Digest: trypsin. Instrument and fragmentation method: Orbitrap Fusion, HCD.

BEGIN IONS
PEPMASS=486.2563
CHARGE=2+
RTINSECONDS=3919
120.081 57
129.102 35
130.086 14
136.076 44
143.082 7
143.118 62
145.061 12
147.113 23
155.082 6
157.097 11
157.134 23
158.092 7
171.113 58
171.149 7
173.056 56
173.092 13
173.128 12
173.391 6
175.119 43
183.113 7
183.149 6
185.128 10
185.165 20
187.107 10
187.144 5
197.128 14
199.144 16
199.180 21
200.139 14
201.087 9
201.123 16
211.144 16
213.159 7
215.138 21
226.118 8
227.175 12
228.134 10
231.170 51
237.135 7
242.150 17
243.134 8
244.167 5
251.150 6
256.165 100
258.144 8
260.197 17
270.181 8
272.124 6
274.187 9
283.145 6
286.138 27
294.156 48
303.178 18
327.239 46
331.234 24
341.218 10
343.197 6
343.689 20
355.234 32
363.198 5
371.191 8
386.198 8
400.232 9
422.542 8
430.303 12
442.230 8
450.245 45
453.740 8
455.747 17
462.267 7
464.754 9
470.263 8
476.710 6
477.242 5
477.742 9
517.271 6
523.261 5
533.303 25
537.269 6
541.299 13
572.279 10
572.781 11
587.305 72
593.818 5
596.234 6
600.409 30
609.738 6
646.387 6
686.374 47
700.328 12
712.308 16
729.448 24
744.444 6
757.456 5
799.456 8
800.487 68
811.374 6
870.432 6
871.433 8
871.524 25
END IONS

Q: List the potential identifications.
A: (carb)-EIVHFQR
Probability: 90%
Close rivals: n/a

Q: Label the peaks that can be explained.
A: 175.119 -> y1; 303.178 -> y2; 450.245 -> y3; 587.305 -> y4; 294.156 -> y4++; 686.374 -> y5; 343.689 -> y5++; 799.456 -> y6; 400.232 -> y6++; 173.056 -> b1; 286.138 -> b2; 158.092 -> y1-NH3; 145.061 -> a1; 258.144 -> a2; 477.742 -> p-NH3++; 120.081 -> imm F

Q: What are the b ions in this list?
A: b1 and b2.

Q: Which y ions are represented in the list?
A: y1, y2, y3, y4, y5 and y6.

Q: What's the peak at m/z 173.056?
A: The peak at m/z 173.056 is the ion b1, which here means the first residue (E), charge 1+.

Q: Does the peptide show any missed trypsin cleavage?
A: No missed cleavages.